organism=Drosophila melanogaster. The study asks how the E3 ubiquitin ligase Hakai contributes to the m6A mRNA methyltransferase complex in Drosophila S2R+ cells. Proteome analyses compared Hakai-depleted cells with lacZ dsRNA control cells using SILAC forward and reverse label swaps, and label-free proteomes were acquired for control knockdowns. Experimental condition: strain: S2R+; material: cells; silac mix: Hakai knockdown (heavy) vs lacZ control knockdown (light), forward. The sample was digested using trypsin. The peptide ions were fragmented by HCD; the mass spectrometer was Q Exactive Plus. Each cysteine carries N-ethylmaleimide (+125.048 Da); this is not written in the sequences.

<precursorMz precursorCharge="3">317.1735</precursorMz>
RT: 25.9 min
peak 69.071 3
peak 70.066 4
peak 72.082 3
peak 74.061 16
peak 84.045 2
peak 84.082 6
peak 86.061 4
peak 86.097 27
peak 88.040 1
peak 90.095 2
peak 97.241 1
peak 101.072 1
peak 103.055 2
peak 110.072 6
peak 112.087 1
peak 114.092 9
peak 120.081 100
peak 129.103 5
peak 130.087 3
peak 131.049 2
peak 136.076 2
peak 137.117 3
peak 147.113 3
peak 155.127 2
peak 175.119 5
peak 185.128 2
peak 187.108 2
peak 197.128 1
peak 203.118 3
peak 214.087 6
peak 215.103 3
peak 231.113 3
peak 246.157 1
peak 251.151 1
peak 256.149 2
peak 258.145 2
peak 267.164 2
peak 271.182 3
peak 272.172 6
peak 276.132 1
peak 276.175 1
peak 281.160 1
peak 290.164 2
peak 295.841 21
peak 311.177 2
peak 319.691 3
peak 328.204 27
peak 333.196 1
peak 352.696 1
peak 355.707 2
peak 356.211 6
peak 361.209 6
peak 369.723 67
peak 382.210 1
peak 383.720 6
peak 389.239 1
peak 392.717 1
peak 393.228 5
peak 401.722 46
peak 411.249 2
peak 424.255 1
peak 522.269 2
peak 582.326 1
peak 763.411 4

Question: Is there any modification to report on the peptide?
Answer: Yes, namely oxidation on M2.

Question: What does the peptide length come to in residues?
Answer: It contains 7 residues.

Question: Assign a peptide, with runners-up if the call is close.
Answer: FM(ox)NLRPR (prob. 0.95)

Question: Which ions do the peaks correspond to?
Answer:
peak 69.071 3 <none>
peak 70.066 4 <immonium P>
peak 72.082 3 <none>
peak 74.061 16 <none>
peak 84.045 2 <none>
peak 84.082 6 <none>
peak 86.061 4 <none>
peak 86.097 27 <immonium L/I>
peak 88.040 1 <none>
peak 90.095 2 <none>
peak 97.241 1 <none>
peak 101.072 1 <none>
peak 103.055 2 <none>
peak 110.072 6 <none>
peak 112.087 1 <immonium R-NH3>
peak 114.092 9 <none>
peak 120.081 100 <immonium F>
peak 129.103 5 <none>
peak 130.087 3 <none>
peak 131.049 2 <none>
peak 136.076 2 <none>
peak 137.117 3 <none>
peak 147.113 3 <none>
peak 155.127 2 <none>
peak 175.119 5 <y1>
peak 185.128 2 <none>
peak 187.108 2 <none>
peak 197.128 1 <none>
peak 203.118 3 <none>
peak 214.087 6 <none>
peak 215.103 3 <none>
peak 231.113 3 <b2-CH4SO>
peak 246.157 1 <none>
peak 251.151 1 <none>
peak 256.149 2 <none>
peak 258.145 2 <none>
peak 267.164 2 <none>
peak 271.182 3 <y4++>
peak 272.172 6 <y2>
peak 276.132 1 <none>
peak 276.175 1 <none>
peak 281.160 1 <none>
peak 290.164 2 <none>
peak 295.841 21 <precursor-CH4SO+++>
peak 311.177 2 <none>
peak 319.691 3 <y5-NH3++>
peak 328.204 27 <y5++>
peak 333.196 1 <none>
peak 352.696 1 <none>
peak 355.707 2 <none>
peak 356.211 6 <none>
peak 361.209 6 <none>
peak 369.723 67 <y6-CH4SO++>
peak 382.210 1 <none>
peak 383.720 6 <none>
peak 389.239 1 <none>
peak 392.717 1 <none>
peak 393.228 5 <none>
peak 401.722 46 <y6++>
peak 411.249 2 <y3-NH3>
peak 424.255 1 <none>
peak 522.269 2 <none>
peak 582.326 1 <none>
peak 763.411 4 <none>

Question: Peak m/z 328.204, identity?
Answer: The peak at m/z 328.204 is the ion y5++, which here means the last 5 residues (NLRPR), charge 2+.

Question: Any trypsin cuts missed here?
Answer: None were missed.

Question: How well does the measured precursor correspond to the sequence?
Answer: Calc. m/z 317.1727, error +2.4 ppm.

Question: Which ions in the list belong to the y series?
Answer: y1, y2, y4, y5 and y6.